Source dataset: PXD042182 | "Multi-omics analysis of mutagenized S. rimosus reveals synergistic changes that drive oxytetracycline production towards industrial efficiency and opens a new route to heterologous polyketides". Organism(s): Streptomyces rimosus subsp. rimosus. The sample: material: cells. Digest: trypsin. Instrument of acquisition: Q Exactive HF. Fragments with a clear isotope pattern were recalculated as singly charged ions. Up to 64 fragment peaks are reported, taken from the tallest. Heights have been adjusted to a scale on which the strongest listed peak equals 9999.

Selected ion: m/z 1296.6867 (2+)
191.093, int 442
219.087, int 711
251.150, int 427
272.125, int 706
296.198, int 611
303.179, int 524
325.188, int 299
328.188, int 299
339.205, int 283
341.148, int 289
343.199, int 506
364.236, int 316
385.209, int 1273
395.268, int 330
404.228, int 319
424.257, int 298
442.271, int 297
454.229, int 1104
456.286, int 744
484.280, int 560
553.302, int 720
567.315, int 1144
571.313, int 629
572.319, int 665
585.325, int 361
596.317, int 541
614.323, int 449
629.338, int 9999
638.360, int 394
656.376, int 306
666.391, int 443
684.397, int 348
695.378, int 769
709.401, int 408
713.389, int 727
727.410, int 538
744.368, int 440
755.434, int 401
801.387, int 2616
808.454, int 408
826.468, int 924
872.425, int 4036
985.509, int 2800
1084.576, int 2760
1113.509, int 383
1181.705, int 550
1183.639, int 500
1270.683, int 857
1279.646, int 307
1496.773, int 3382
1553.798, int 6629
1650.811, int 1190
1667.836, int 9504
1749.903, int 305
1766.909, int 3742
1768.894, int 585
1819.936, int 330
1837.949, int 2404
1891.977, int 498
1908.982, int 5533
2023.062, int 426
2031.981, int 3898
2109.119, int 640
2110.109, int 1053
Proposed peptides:
1. LVDGVSIAAVNGPESVVIAGDGPATQR 0.99
Formula: C111H186N32O39
Calculated mass: 2591.3555 Da
Precursor error: +1.3 ppm
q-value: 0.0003
Protein match: Phenolphthiocerol synthesis polyketide synthase type I Pks15/1 (SRIMR7_01755, A0ABY3YSW9)
Assigned peaks: int. VDG at 272.125; y2 at 303.179; b3 at 328.188; int. DGPA at 341.148; int. SIAA at 343.199; b4 at 385.209; y3 at 404.228; a5 at 456.286; b5 at 484.280; b6-H2O at 553.302; b6 at 571.313; y5 at 572.319; y6 at 629.338; b7-H2O at 666.391; b7 at 684.397; y7 at 744.368; b8 at 755.434; y8 at 801.387; b9-H2O at 808.454; b9 at 826.468; y9 at 872.425; y10 at 985.509; y11 at 1084.576; y12 at 1183.639; y13 at 1270.683; y15 at 1496.773; y16 at 1553.798; y17-NH3 at 1650.811; y17 at 1667.836; y18 at 1766.909; y19-H2O at 1819.936; y19 at 1837.949; y20-NH3 at 1891.977; y20 at 1908.982; y22 at 2109.119; y22 iso1 at 2110.109